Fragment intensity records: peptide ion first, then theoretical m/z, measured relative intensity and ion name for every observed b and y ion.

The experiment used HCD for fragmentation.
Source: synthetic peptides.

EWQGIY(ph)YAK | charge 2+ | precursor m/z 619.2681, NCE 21
147.11 6 y1
218.15 5 y2
316.13 12 b2
381.21 8 y3
444.19 7 b3
461.71 38 y7²⁺
501.21 2 b4
554.75 6 y8²⁺
614.29 2 b5
624.24 60 y4
737.33 10 y5
794.35 100 y6
922.41 6 y7
1091.42 1 b8

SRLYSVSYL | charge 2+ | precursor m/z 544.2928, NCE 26
132.10 33 y1
244.14 1 b2
295.17 47 y2
357.22 1 b3
382.20 8 y3
397.21 8 b7²⁺
478.75 2 b8²⁺
520.29 9 b4
607.32 10 b5
706.39 46 b6
793.42 100 b7
956.48 61 b8

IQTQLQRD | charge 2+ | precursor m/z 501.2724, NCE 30
242.15 32 b2
290.15 6 y2
343.20 5 b3
380.70 1 y6²⁺
418.20 13 y3
444.73 3 y7²⁺
471.26 2 b4
531.29 18 y4
659.35 16 y5
760.39 100 y6
888.45 12 y7

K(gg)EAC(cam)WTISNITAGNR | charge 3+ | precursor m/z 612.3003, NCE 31
175.12 12 y1
346.18 15 y3
372.19 6 b2
417.22 28 y4
443.22 5 b3
445.69 10 b6²⁺
518.27 100 y5
545.75 4 b8²⁺
603.26 12 b4
631.35 21 y6
659.32 5 b10²⁺
745.40 29 y7
789.33 15 b5
832.43 63 y8
890.38 27 b6
945.51 14 y9
1003.47 10 b7
1090.50 5 b8
1204.54 6 b9

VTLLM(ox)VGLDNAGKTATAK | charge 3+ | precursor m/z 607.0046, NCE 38
147.11 62 y1
201.12 100 b2
218.15 44 y2
314.21 7 b3
319.20 40 y3
338.70 4 y7²⁺
390.23 31 y4
427.29 11 b4
431.24 17 y9²⁺
488.76 26 y10²⁺
491.28 76 y5
545.30 14 y11²⁺
573.81 67 y12²⁺
619.38 22 y6
623.34 65 y13²⁺
664.87 32 b13²⁺
676.40 96 y7
696.86 31 y14²⁺
715.39 7 b14²⁺
747.44 57 y8
753.40 11 y15²⁺
861.48 62 y9
976.51 83 y10
1089.59 21 y11
1146.61 100 y12
1245.68 50 y13

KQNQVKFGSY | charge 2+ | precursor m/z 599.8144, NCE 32
182.08 100 y1
257.16 31 b2
269.11 87 y2
326.13 18 y3
371.20 13 b3
437.25 21 b7²⁺
465.76 18 b8²⁺
473.20 23 y4
499.26 10 b4
509.28 15 b9²⁺
535.77 3 y9²⁺
598.33 44 b5
601.30 77 y5
700.37 28 y6
726.43 21 b6
828.43 8 y7
873.49 8 b7
930.52 8 b8
942.47 36 y8
1070.53 15 y9

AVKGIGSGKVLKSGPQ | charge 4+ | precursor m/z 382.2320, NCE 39
147.08 31 y1
171.11 41 b2
244.13 100 y2
299.21 15 b3
301.15 30 y3
356.23 35 b4
388.18 16 y4
428.77 2 y8²⁺
449.28 1 b10²⁺
469.31 4 b5
516.28 25 y5
526.33 1 b6
529.30 2 y11²⁺
614.36 1 y13²⁺
629.36 22 y6
728.43 12 y7
798.48 2 b9
856.53 1 y8
913.55 2 y9
1057.60 1 y11

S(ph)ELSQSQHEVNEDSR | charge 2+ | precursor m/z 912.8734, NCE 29
175.12 7 y1
262.15 93 y2
297.05 5 b2
377.18 13 y3
410.13 12 b3
497.16 4 b4
506.22 9 y4
600.77 11 y10²⁺
620.26 32 y5
664.79 19 y11²⁺
708.31 100 y12²⁺
719.33 29 y6
764.85 55 y13²⁺
829.37 30 y14²⁺
848.37 44 y7
977.37 8 b8
985.43 58 y8
1106.42 8 b9
1113.49 20 y9
1200.52 46 y10
1205.48 8 b10
1328.58 6 y11
1415.61 14 y12
1563.60 15 b13

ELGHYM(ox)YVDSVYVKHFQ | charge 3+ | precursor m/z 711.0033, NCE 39
147.08 61 y1
219.11 8 b4²⁺
243.13 6 b2
294.14 35 y2
374.16 3 b6²⁺
411.22 7 y6²⁺
431.20 100 y3
437.21 35 b4
460.75 3 y7²⁺
559.30 46 y4
600.28 32 b5
658.37 23 y5
747.31 41 b6
821.43 24 y6
910.38 19 b7
920.50 4 y7
1007.53 3 y8
1009.44 6 b8
1122.56 5 y9
1124.47 5 b9
1211.50 3 b10

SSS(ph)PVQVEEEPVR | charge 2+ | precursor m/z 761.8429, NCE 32
175.12 12 y1
342.07 4 b3
371.24 31 y3
439.12 4 b4
493.25 4 y8²⁺
500.28 14 y4
591.31 57 y10²⁺
629.33 24 y5
758.37 88 y6
857.44 82 y7
985.49 100 y8
1084.56 21 y9
1181.62 42 y10

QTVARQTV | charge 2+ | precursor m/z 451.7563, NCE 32
118.09 15 y1
219.13 12 y2
230.11 9 b2
278.66 2 b5²⁺
329.18 4 b3
342.69 2 b6²⁺
347.19 2 y3
393.22 33 b7²⁺
503.29 27 y4
556.32 19 b5
574.33 95 y5
673.40 100 y6
684.38 2 b6
774.45 31 y7
785.43 4 b7

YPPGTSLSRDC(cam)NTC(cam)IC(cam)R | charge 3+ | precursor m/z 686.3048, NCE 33
175.12 3 y1
261.12 8 b2
671.28 2 y10²⁺
727.82 2 y11²⁺
771.33 3 y12²⁺
821.86 3 y13²⁺
850.37 13 y14²⁺
898.90 100 y15²⁺
947.42 3 y16²⁺
983.39 2 y7